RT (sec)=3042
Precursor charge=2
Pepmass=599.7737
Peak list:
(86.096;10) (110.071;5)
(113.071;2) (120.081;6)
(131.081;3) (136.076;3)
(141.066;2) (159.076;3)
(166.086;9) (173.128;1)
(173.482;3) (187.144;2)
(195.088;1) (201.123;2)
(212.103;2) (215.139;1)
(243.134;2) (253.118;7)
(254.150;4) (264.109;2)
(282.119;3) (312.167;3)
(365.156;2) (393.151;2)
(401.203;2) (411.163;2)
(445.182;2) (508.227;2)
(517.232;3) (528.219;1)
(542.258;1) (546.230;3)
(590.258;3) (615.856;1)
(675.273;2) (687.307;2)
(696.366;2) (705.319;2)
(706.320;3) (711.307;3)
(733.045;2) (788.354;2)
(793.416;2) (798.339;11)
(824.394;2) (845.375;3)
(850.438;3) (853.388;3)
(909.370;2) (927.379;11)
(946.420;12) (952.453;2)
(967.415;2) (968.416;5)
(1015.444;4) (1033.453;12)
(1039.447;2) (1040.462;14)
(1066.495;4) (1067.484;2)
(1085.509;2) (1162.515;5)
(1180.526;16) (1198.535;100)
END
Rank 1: GTLESGHYTSF 99%
Modifications: none | Elemental formula: C53H75N13O19 | Mass error: +2.2 ppm | Explained intensity: 71% | Cleavages seen: 8 of 10 | Measured neutral mass: 1197.533 Da | Order not shown by the fragments: G1-T2, G6-H7
Peak assignments:
mz,ion
86.096,immonium L/I
110.071,immonium H
120.081,immonium F
131.081,a2
136.076,immonium Y
141.066,b2-H2O
159.076,b2
166.086,y1
253.118,y2
254.150,b3-H2O
264.109,internal-SGH-H2O
282.119,internal-SGH
401.203,b4
411.163,internal-ESGH
445.182,internal-SGHY
508.227,b10-H2O(2+)
517.232,y4
711.307,y6
798.339,y7
845.375,b8
909.370,y8-H2O
927.379,y8
946.420,b9
1015.444,b10-H2O
1033.453,b10
1040.462,y9
1198.535,p
Probable co-eluting peptide: GTADFYTEHGV (2+, m/z 598.77): y3 312.167, y5 542.258, y6 705.319, y8 967.415

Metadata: Source species: Homo sapiens. Was there a digestion step? No, the peptides were measured without protease treatment. Source instrument: Orbitrap Fusion.